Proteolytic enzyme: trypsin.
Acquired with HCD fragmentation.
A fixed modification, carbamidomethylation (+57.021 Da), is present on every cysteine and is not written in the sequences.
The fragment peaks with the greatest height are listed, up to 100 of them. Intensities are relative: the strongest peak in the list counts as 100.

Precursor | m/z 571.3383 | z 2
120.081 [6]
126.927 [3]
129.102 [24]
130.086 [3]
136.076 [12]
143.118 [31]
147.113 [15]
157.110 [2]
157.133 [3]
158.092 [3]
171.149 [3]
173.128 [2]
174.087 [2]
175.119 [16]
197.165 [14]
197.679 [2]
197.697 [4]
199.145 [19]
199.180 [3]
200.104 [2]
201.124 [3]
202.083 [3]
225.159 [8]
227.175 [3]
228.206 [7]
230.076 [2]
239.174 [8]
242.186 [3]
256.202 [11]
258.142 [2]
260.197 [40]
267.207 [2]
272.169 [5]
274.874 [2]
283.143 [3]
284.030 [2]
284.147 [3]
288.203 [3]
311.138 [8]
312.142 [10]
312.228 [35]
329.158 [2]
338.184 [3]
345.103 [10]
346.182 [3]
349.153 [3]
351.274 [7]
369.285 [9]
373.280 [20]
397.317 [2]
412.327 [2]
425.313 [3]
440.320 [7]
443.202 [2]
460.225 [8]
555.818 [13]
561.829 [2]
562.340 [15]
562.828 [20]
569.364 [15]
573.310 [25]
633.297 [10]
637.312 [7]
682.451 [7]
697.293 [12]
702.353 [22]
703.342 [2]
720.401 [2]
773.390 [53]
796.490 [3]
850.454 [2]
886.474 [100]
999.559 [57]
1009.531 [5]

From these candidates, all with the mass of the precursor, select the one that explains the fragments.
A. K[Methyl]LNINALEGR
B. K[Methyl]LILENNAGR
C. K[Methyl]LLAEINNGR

C

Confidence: highly likely
Interpreted peaks: 157.11 -> y1-18, 158.09 -> y1-17, 175.12 -> y1, 199.18 -> int LL-28, 227.18 -> int LL, 228.21 -> a2, 239.17 -> b2-17, 256.20 -> b2, 329.16 -> y3-17, 346.18 -> y3, 351.27 -> b3-18, 369.29 -> b3, 412.33 -> a4, 440.32 -> b4, 443.20 -> y4-17, 460.23 -> y4, 562.83 -> prec-17^2, 569.36 -> b5, 573.31 -> y5, 682.45 -> b6, 702.35 -> y6, 773.39 -> y7, 796.49 -> b7, 886.47 -> y8, 999.56 -> y9